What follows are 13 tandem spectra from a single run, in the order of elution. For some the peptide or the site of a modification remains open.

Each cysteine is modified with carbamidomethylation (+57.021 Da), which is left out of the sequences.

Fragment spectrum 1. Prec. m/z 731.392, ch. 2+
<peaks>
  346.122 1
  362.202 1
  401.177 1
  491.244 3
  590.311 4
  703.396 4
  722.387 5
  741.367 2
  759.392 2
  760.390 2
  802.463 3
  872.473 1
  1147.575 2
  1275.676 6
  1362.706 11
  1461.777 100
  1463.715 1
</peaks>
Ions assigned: precursor = 1461.777; y13 = 1362.706; y12 = 1275.676; precursor-H2O(2+) = 722.387; y7 = 703.396; y6 = 590.311; y8 = 802.463; y5 = 491.244; y11 = 1147.575; b7 = 759.392; b8 = 872.473; internal-DET = 346.122; y4 = 362.202
Putative peptide: VSKDETVIVEGSAK
Probability correct: 99%
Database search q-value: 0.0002 | Protein match: Chaperonin GroEL (groEL, B2UKV8) | Observed mass: 1460.769 Da

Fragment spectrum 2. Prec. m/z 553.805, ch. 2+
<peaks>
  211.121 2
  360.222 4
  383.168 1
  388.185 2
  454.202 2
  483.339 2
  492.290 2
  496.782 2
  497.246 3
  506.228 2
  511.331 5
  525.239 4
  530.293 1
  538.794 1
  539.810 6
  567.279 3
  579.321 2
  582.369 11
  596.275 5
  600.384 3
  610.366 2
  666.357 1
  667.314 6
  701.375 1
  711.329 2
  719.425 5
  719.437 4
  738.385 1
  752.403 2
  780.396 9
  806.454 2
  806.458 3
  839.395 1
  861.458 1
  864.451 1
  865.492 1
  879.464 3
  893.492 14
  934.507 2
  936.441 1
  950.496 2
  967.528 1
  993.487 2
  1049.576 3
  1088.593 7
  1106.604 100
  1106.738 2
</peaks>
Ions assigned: none made
Putative peptide: no confident match
Observed mass: 1105.595 Da

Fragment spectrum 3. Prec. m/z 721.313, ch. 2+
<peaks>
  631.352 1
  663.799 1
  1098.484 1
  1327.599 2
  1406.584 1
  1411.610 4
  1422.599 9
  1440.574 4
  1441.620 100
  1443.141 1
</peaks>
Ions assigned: precursor = 1441.620; y11 = 1098.484; y13(2+) = 663.799; y6 = 631.352
Putative peptide: DVEAVGSDINSAAR with a calcium ion in place of two protons (+37.947 Da); the site is not settled
Probability correct: 40%
Alternatives: something unlisted (confidence 60%)
Observed mass: 1440.611 Da

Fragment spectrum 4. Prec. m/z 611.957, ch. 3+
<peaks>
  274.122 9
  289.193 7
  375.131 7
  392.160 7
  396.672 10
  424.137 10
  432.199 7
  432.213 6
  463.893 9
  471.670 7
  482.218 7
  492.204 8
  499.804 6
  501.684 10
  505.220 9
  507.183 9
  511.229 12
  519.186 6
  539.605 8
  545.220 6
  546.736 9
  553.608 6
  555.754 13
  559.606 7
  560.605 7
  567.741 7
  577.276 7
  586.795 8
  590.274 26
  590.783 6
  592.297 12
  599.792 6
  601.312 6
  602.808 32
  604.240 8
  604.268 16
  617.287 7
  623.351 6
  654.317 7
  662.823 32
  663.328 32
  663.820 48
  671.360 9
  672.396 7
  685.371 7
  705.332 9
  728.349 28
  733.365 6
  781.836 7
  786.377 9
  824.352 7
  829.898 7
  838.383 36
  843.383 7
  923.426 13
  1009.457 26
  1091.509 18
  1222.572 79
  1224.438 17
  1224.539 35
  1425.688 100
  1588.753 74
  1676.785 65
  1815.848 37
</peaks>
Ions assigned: y13 = 1425.688; y14 = 1588.753; y15(2+) = 838.383; y12(2+) 13C = 663.328; y12(2+) = 662.823; y6 = 728.349; y9 = 1009.457; y10(2+) = 555.754; y14-NH3(2+) = 786.377; b5-H2O = 492.204; y12-NH3(2+) = 654.317
Putative peptide: SASYTTLTSGHHLMGDR
Probability correct: 85%
Alternatives: something unlisted (confidence 15%)
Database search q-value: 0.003 | Protein match: Uncharacterized protein (Amuc_0435, B2UNG1) | Observed mass: 1832.849 Da

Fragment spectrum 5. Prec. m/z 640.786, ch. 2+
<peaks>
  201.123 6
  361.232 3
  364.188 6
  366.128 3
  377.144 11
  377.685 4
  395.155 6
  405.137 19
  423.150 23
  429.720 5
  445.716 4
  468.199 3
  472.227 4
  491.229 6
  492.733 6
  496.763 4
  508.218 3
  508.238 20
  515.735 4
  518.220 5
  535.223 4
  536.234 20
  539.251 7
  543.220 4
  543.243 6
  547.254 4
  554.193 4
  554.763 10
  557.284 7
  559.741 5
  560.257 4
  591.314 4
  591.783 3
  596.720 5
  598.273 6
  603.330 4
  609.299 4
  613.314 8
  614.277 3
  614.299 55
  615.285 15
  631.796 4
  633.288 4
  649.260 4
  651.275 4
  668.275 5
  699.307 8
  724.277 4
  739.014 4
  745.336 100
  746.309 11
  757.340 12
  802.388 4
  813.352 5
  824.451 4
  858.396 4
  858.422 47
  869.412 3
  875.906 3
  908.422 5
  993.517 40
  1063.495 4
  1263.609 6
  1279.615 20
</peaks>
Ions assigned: y8 = 745.336; y7 = 614.299; y9 = 858.422; b4 = 423.150; b5 = 536.234; a5 = 508.238; b4-H2O = 405.137; y11(2+) = 554.763; a4 = 395.155; internal-SYI = 364.188; b5-H2O = 518.220; y9(2+) = 429.720; b6-H2O = 649.260; internal-DSY = 366.128
Putative peptide: GDSYIMGS[-18.0106]AANGR
Probability correct: 35%
Alternatives: something unlisted (confidence 65%)
Observed mass: 1279.557 Da

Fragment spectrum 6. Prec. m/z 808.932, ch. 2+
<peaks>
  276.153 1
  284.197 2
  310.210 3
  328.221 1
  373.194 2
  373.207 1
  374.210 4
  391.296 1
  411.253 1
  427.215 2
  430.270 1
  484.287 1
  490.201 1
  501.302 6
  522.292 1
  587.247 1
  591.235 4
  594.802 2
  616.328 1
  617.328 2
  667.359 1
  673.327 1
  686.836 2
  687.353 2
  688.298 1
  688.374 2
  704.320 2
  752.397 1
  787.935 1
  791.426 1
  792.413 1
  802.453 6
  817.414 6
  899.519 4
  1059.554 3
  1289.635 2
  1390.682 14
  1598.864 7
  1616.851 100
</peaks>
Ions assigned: precursor = 1616.851; y12 = 1390.682; b7 = 817.414; y4 = 501.302; y8 = 899.519; b3-H2O = 310.210; y9 = 1059.554; y12-H2O(2+) = 686.836; y11 = 1289.635; y10(2+) = 594.802; y6 = 687.353; internal-VIA = 284.197; y3 = 373.207; b4-H2O = 411.253; y2 = 276.153; b3 = 328.221; y5 = 616.328; y13(2+) = 752.397
Putative peptide: LLTTECVIADKPEK
Probability correct: 99%
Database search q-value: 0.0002 | Protein match: Chaperonin GroEL (groEL, B2UKV8) | Observed mass: 1615.849 Da

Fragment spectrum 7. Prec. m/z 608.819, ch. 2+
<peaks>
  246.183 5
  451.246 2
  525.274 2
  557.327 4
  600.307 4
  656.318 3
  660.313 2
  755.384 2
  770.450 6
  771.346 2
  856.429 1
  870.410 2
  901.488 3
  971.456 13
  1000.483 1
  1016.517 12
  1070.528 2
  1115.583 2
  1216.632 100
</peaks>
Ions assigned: precursor = 1216.632; b9 = 971.456; y9 = 1016.517; y7 = 770.450; y2 = 246.183; y5 = 557.327; precursor-NH3(2+) = 600.307; y8 = 901.488; y10 = 1115.583; y8(2+) = 451.246; b10 = 1070.528; b6 = 660.313; b8 = 856.429
Putative peptide: TVDMGRPVDVK
Probability correct: 99%
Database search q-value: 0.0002 | Protein match: Glycoside hydrolase family 2 sugar binding (Amuc_0290, B2UMS6) | Observed mass: 1215.623 Da

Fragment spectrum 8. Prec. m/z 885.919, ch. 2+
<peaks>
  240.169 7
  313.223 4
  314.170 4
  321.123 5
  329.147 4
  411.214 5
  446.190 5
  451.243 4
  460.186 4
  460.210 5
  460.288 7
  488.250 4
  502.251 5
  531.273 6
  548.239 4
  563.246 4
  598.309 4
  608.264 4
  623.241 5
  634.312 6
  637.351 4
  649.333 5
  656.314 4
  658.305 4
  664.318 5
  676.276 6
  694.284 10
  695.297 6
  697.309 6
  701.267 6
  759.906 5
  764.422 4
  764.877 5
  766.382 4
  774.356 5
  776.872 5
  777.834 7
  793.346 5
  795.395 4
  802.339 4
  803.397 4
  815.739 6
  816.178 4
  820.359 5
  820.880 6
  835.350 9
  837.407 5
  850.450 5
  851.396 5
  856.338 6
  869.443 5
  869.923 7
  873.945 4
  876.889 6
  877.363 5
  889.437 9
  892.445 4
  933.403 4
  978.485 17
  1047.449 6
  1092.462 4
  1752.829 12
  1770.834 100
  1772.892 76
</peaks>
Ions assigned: precursor = 1770.834; y9 = 978.485; b7 = 694.284; y4 = 460.288; b7-H2O = 676.276; b6 = 623.241; b8 = 793.346; b5 = 460.186
Putative peptide: MAGAEYAVSENTSATLR
Probability correct: 75%
Alternatives: something unlisted (confidence 25%)
Observed mass: 1769.823 Da

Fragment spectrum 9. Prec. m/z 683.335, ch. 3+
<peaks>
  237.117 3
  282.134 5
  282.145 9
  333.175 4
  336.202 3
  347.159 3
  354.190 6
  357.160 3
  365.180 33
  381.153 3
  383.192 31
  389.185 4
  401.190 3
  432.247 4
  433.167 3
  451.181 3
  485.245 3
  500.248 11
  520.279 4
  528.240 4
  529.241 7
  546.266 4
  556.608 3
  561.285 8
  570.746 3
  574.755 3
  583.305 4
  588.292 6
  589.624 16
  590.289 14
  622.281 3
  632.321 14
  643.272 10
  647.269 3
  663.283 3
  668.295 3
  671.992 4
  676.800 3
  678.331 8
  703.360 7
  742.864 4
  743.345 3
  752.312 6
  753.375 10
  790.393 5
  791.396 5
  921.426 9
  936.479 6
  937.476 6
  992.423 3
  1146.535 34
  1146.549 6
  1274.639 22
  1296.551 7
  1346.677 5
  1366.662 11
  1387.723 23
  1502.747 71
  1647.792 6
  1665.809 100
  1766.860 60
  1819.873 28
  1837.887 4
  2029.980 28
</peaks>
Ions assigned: y15 = 1665.809; y14 = 1502.747; y16 = 1766.860; b4-H2O = 365.180; b4 = 383.192; y17-H2O = 1819.873; y13 = 1387.723; y12 = 1274.639; y16(3+) = 589.624; y6 = 632.321; b6-H2O = 643.272; b3 = 282.145; y9 = 921.426; y5 = 561.285; y7 = 703.360; y15-H2O = 1647.792; y11 = 1146.549; y8 = 790.393; internal-YDLK = 520.279; y4 = 432.247; y3 = 333.175; y17 = 1837.887; b5-H2O = 528.240; y14-H2O(2+) = 742.864; internal-PQM = 357.160; internal-ATYD = 451.181
Putative peptide: [-18.0106]-EVATYDLKPQMSAAEVADK
Probability correct: 70%
Alternatives: something unlisted (confidence 30%)
Observed mass: 2046.983 Da

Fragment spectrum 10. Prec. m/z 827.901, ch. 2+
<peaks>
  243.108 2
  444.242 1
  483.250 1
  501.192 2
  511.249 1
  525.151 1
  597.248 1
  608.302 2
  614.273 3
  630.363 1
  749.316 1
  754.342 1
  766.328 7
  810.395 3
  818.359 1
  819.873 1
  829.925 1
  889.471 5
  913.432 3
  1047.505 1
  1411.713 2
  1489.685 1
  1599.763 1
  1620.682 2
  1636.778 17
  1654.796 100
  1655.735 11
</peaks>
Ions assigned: precursor = 1654.796; b6 = 766.328; y8 = 889.471; y12 = 1411.713; y5 = 608.302; b9 = 1047.505; b4 = 525.151
Putative peptide: DQEQLKPALDAFQK + an aluminium ion in place of three protons (+23.958 Da) (site open)
Probability correct: 40%
Alternatives: something unlisted (confidence 60%)
Observed mass: 1653.787 Da

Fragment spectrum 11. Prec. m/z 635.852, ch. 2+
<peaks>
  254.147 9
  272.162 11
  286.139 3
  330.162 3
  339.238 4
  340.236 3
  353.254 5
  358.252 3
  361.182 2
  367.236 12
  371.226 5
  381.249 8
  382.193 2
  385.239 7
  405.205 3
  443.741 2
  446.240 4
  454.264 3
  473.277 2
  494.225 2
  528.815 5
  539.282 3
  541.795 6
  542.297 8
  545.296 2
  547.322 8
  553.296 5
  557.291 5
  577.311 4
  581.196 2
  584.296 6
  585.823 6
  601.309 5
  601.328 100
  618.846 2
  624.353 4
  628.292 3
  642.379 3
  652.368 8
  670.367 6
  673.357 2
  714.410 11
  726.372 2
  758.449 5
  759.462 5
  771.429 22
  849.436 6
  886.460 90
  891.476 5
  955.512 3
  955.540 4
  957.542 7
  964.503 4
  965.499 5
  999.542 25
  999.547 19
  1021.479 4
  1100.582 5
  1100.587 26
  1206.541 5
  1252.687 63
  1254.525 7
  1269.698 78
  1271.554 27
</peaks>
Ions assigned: y5 = 601.328; y8 = 886.460; y10 = 1100.587; y7 = 771.429; y9 = 999.547; b4-H2O = 367.236; b3 = 272.162; y6 = 714.410; b3-H2O = 254.147; b7-H2O = 652.368; y10-NH3(2+) = 542.297; b4 = 385.239; y5-NH3 = 584.296; y10-H2O(2+) = 541.795; b7 = 670.367; b6 = 557.291; y11-H2O(2+) = 577.311; b6-H2O = 539.282; a7 = 642.379; internal-TLN[+0.9840] = 330.162; internal-LN[+0.9840]G = 286.139; y3 = 405.205; y8(2+) = 443.741
Putative peptide: VATLN[+0.9840]GIPVETR
Probability correct: 99%
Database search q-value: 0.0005 | Protein match: Transketolase (Amuc_0530, B2UNZ8) | Observed mass: 1269.689 Da

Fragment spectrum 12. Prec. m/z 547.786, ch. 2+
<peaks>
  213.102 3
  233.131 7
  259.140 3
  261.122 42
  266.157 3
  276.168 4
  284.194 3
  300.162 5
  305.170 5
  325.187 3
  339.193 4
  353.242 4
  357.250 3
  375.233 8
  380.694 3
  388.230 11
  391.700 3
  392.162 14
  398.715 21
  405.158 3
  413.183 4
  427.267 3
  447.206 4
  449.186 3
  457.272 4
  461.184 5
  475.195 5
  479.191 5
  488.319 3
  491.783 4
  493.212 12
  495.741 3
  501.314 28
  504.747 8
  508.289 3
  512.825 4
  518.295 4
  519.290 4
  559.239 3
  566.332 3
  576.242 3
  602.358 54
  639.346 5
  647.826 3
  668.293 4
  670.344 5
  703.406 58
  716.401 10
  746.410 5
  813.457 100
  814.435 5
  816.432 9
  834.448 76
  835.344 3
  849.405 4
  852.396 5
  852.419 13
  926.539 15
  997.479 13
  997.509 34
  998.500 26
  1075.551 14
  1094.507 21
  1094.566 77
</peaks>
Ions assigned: precursor = 1094.566; y8 = 834.448; y7 = 703.406; y6 = 602.358; b2 = 261.122; y9 = 997.509; y5 = 501.314; b3 = 392.162; b4 = 493.212; y4 = 388.230; y8-H2O = 816.432; a2 = 233.131; b4-H2O = 475.195; y3-NH3 = 300.162; b8 = 849.405; b5-H2O = 576.242
Putative peptide: PYMTTIAAAR
Probability correct: 99%
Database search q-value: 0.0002 | Observed mass: 1093.557 Da

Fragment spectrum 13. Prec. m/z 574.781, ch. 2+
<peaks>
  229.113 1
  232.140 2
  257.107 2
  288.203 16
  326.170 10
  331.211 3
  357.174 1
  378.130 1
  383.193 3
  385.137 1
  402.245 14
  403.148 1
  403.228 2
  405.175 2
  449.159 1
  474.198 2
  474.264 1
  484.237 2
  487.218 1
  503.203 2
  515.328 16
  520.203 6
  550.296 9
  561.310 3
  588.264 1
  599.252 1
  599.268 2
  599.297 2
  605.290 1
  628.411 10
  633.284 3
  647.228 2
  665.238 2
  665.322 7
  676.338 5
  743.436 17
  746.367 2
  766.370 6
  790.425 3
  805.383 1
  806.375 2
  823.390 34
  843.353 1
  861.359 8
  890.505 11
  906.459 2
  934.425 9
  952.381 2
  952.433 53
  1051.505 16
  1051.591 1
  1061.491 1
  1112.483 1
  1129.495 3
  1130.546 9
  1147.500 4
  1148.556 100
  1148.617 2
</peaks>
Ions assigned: precursor = 1148.556; y8 = 952.433; y7 = 823.390; y2 = 288.203; y9 = 1051.505; b3 = 326.170; y8-H2O = 934.425; y4 = 550.296; b8 = 861.359; y5 = 665.322; y6 = 766.370; b4 = 383.193; b5 = 484.237; b6 = 599.268; y3 = 403.228; b8-H2O = 843.353; internal-DFD = 378.130; y7-H2O = 805.383
Putative peptide: PVEGTDFDLR
Probability correct: 99%
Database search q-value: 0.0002 | Protein match: Aldose 1-epimerase (Amuc_1309, B2URP8) | Observed mass: 1147.547 Da

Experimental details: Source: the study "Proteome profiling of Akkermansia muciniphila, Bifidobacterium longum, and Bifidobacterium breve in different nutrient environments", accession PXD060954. The sample under study is from Akkermansia muciniphila ATCC BAA-835. Proteolytic enzyme: trypsin. Note that the instrument was timsTOF Pro.